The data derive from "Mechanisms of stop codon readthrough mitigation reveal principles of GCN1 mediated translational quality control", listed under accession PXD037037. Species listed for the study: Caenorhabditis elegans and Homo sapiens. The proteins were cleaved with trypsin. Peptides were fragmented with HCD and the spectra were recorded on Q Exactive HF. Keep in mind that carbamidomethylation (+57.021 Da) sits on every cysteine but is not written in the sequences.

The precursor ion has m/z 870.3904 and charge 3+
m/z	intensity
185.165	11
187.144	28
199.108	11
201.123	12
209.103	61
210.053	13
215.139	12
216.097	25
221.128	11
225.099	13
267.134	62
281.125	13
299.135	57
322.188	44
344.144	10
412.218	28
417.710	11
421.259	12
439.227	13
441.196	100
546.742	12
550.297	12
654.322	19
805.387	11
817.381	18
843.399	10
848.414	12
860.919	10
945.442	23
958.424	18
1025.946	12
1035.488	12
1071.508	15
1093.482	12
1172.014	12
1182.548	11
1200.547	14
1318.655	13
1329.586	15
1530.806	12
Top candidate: TISHSQYQM(ox)STEEIDRQYETF (confidence 0.99)
Modified residues: oxidation on M9
Theoretical neutral mass: 2608.1388 Da
Mass error: +4.1 ppm
Intensity explained: 36%
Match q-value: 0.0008
Fragment ions: 267.13 (y2); 187.14 (a2); 945.44 (b8); 654.32 (b6); 817.38 (b7); 958.42 (y7); 1329.59 (y10); 1071.51 (y8); 1200.55 (y9); 439.23 (b4); 215.14 (b2); 546.74 (b9++); 1025.95 (b17++); 1172.01 (b19++); 1182.55 (y9-H2O); 843.40 (y6)